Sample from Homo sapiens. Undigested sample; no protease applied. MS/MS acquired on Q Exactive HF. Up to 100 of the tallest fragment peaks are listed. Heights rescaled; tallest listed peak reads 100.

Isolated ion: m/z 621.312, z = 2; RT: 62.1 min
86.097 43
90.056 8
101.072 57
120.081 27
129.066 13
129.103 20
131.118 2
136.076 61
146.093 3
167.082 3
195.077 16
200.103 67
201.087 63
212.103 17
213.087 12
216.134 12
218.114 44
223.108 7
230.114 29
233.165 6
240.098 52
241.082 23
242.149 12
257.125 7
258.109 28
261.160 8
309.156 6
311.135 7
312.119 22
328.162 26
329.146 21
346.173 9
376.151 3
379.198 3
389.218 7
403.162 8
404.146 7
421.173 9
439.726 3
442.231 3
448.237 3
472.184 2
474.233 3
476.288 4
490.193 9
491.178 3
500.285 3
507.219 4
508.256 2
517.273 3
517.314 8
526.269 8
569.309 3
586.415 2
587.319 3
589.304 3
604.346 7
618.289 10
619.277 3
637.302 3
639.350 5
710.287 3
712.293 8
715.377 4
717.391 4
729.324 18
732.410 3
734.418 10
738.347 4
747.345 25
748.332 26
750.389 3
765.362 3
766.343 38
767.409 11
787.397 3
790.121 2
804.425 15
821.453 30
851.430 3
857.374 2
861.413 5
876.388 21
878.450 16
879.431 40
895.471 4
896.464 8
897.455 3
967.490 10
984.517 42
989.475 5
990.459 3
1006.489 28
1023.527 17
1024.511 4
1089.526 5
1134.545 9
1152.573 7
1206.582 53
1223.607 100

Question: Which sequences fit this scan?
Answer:
#1 QEYSKFLQQA: 99%

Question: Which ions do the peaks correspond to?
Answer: Imm-L/I (86.10); y1 (90.06); a1 (101.07); Imm-F (120.08); Imm-Y (136.08); y2-H2O (200.10); y2-NH3 (201.09); int(SK) (216.13); y2 (218.11); a2 (230.11); int(FL-CO) (233.17); b2-H2O (240.10); b2-NH3 (241.08); int(LQ) (242.15); int(QQ) (257.13); b2 (258.11); int(FL) (261.16); y3-H2O (328.16); y3-NH3 (329.15); y3 (346.17); int(YSK) (379.20); int(FLQ) (389.22); b3-H2O (403.16); b3-NH3 (404.15); b3 (421.17); b7-H2O++ (439.73); y4-NH3 (442.23); int(SKFL) (476.29); b4-H2O (490.19); b4-NH3 (491.18); int(KFLQ) (517.31); int(YSKF) (526.27); y5-NH3 (589.30); b5-H2O (618.29); b5-NH3 (619.28); y6-NH3 (717.39); y6 (734.42); b6-H2O (765.36); b6-NH3 (766.34); y7-NH3 (804.43); y7 (821.45); b7-H2O (878.45); b7-NH3 (879.43); y8-NH3 (967.49); y8 (984.52); b8 (1024.51); b9 (1152.57)